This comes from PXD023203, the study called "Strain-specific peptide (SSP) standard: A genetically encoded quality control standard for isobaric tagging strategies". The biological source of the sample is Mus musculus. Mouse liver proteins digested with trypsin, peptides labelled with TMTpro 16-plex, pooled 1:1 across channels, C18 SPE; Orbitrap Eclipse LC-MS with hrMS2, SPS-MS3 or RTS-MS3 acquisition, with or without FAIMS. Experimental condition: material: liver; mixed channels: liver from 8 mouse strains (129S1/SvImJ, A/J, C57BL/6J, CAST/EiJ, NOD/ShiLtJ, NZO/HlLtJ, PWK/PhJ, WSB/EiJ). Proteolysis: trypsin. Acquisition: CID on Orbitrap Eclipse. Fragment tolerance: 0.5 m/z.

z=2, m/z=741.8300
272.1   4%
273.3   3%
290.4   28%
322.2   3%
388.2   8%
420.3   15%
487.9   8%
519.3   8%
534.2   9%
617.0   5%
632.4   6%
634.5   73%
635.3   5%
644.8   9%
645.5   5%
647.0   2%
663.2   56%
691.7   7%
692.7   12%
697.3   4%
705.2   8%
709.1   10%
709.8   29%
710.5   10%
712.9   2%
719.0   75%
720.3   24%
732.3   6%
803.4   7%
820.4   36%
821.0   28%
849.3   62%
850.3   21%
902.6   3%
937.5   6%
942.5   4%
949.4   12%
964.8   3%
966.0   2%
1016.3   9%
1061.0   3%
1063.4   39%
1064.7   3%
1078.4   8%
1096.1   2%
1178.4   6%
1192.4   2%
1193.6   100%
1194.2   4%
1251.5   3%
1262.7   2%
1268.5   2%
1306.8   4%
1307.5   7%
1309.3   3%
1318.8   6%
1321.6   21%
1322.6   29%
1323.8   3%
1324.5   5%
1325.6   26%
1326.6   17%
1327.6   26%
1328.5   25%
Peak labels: 290.4 = y2 +S(+27.99)R; 534.2 = y4 +ED; 663.2 = y5 +E; 849.3 = y7 +AD; 1063.4 = y9 +VD; 420.3 = b1 +(+304.21)-D; 519.3 = b2 +V; 634.5 = b3 +D; 705.2 = b4 +A; 820.4 = b5 +D; 949.4 = b6 +E; 1078.4 = b7 +E; 1193.6 = b8 +D; 272.1 = y2-H2O; 388.2 = y3-NH3; 635.3 = b3+i; 850.3 = y7+i
Peptide call: (+304.21)-DVDADEEDS(+27.99)R
Reliability: highly likely
Lower-ranked matches: none
PTMs: a TMTpro tag on the N-terminus and formylation on S9 | Chemical formula: C52[13C]7H92N14[15N]2O28 | Calculated monoisotopic mass: 1481.6443 Da | Intensity explained: 51% | Bonds covered: 8 of 9 | Protein: Eukaryotic translation initiation factor 2 subunit 2 (Eif2s2, Q99L45) | Species: Mus musculus | Measured neutral mass: 1481.645 Da